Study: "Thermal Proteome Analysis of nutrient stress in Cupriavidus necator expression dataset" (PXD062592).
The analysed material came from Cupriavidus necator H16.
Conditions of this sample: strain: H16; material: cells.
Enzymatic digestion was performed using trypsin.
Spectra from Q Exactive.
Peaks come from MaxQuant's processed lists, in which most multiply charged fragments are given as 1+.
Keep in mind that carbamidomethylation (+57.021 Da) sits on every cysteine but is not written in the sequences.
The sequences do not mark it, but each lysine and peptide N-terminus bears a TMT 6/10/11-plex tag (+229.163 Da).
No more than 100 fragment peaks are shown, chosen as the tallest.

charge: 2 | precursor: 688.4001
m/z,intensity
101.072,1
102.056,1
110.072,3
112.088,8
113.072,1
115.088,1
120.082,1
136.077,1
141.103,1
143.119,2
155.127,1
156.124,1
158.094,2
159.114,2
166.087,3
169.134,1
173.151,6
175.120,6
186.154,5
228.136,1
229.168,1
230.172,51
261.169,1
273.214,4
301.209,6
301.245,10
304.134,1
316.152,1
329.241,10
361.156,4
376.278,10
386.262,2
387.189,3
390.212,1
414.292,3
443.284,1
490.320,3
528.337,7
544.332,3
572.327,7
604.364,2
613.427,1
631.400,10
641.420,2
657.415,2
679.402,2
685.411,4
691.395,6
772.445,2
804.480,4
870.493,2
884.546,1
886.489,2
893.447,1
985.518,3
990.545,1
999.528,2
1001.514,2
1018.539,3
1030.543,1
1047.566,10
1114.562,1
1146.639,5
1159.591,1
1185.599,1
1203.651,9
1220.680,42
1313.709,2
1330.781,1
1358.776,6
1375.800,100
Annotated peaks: immonium E = 102.056, intact tag = 230.172, a1 = 301.245, b1 = 329.241, y1 = 376.278, b2 = 386.262, b3 = 443.284, y2 = 490.320, a4 = 544.332, b4 = 572.327, y3 = 604.364, a5 = 657.415, precursor-H2O^2+ = 679.402, b5 = 685.411, y4 = 691.395, b6 = 772.445, y5 = 804.480, b7 = 886.489, y7 = 990.545, y8-NH3 = 1030.543, y8 = 1047.566, precursor = 1375.800
Proposed peptide: VGGELSNNK, 99%
Molecular formula: C53[13C]8H104N14[15N]2O19
Calculated mass: 1374.7873 Da
Precursor mass error: -1.2 ppm
Explained intensity: 57%
Precursor neutral mass: 1374.786 Da
Stretches of unproven order: none